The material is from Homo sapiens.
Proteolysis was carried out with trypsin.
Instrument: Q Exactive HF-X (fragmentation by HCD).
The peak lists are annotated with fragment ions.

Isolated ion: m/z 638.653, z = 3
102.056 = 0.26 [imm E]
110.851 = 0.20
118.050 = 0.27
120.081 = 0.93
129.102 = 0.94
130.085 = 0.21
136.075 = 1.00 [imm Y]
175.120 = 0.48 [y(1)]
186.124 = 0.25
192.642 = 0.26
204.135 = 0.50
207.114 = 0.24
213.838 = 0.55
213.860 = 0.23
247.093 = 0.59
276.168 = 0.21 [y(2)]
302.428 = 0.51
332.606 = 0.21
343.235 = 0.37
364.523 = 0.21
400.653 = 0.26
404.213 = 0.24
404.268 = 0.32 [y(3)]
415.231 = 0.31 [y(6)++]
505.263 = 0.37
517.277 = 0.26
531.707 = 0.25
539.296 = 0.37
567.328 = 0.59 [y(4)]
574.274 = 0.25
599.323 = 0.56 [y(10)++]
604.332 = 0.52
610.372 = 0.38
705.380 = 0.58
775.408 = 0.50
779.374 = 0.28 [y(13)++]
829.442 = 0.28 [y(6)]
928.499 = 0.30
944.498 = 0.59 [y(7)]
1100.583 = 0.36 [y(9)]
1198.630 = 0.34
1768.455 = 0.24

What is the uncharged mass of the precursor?
The expression (m/z − 1.00728) × 3 evaluates to 1912.937 Da.

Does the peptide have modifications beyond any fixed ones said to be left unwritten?
Yes, report carbamidomethylation on C5.

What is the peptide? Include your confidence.
LDKAC(+57.02)EPGVDYVYKTR
Confidence: 0.99